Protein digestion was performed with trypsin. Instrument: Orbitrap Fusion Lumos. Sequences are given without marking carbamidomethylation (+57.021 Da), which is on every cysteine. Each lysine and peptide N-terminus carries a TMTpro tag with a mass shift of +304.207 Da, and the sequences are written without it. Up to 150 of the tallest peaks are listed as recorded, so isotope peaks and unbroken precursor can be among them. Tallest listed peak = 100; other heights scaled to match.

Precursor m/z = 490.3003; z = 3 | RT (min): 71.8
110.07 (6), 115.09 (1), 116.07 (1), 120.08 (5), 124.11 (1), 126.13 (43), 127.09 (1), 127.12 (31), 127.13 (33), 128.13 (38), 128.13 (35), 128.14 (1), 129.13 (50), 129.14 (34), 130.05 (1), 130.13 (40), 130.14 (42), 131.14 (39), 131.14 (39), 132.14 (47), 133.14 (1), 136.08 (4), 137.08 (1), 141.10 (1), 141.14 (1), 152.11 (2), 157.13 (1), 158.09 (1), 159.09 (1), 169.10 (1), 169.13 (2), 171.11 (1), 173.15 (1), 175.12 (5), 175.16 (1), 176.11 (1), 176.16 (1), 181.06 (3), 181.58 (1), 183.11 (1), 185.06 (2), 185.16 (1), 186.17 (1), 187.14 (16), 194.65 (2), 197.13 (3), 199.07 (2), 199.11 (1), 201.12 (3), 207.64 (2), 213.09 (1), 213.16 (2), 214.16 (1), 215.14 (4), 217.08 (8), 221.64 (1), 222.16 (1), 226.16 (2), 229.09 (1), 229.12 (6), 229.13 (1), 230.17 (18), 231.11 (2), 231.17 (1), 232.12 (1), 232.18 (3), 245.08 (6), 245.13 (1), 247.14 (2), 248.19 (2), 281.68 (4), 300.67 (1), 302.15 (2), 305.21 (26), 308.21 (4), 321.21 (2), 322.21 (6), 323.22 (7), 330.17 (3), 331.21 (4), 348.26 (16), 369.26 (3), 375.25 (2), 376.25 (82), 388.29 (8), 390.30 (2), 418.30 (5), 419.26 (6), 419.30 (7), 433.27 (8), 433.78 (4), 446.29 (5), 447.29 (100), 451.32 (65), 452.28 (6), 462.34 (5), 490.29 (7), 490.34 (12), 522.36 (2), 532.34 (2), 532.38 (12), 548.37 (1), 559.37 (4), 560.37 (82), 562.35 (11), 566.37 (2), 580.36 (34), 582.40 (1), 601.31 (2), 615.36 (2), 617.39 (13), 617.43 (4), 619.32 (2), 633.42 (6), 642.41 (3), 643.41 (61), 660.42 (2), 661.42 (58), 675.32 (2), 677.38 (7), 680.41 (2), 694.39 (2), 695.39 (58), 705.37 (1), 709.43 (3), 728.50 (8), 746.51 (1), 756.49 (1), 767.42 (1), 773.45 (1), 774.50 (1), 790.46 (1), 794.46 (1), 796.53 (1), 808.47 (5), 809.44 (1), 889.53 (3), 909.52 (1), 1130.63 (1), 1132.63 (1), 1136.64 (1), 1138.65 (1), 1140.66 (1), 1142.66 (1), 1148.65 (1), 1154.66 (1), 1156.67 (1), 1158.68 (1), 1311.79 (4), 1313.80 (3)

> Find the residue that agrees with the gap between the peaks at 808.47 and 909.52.
The interval measures 101.05 and matches threonine (T), residue mass 101.05.

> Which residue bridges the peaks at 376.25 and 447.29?
They sit 71.04 apart, and that matches alanine (A) (residue mass 71.04).

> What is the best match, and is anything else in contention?
AALTIDEK
ID confidence: very strong, 99%

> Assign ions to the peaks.
447.29: b2, 376.25: b1, 560.37: b3, 451.32: y1, 643.41: b4-18, 661.42: b4, 695.39: y3, 129.13: tag reporter, 132.14: tag reporter, 126.13: tag reporter, 130.14: tag reporter, 130.13: tag reporter, 131.14: tag reporter, 131.14: tag reporter, 128.13: tag reporter, 128.13: tag reporter, 129.14: tag reporter, 580.36: y2, 127.13: tag reporter, 127.12: tag reporter, 305.21: tag ion, 187.14: int LT-28, 348.26: a1, 532.38: a3, 562.35: y2-18, 217.08: int DE-28, 677.38: y3-18, 419.30: a2, 229.12: int ID, 633.42: a4, 245.08: int DE, 808.47: y4, 215.14: int LT, 281.68: y2-18^2+, 197.13: int LT-18, 201.12: int ID-28, 889.53: b6, 330.17: int TID, 226.16: y1^2+, 756.49: b5-18, 774.50: b5, 790.46: y4-18, 909.52: y5, 133.14: tag reporter, 746.51: a5, 128.14: tag reporter

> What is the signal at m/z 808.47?
m/z 808.47, ion y4, the last 4 residues (IDEK), charge 1+.

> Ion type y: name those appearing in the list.
y1, y2, y3, y4 and y5.

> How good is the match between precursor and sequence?
That is an error of -0.2 ppm, since the calculated m/z is 490.3004.